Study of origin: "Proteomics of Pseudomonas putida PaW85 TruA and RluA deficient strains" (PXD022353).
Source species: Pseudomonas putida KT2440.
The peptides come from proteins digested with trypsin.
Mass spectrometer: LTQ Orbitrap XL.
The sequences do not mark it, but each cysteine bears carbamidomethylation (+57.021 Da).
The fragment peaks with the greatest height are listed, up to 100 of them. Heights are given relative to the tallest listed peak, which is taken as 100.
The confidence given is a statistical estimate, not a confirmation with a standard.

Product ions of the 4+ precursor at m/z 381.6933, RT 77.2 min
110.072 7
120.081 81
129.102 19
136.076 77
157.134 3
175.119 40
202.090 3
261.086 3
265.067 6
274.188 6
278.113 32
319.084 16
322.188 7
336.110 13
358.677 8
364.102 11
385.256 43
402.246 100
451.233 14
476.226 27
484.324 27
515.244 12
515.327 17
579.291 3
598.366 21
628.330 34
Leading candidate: GRFDFGKHQEFR
How sure: very high, 99%
Elemental formula: C69H98N22O18; Intensity explained: 30%; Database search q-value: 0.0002; Measured neutral mass: 1522.744 Da
Fragment assignments: 120.08 [immonium F]; 175.12 [y1]; 476.23 [b4]; 451.23 [y3]; 358.68 [y5^2]; 322.19 [y2]; 110.07 [immonium H]; 579.29 [y4]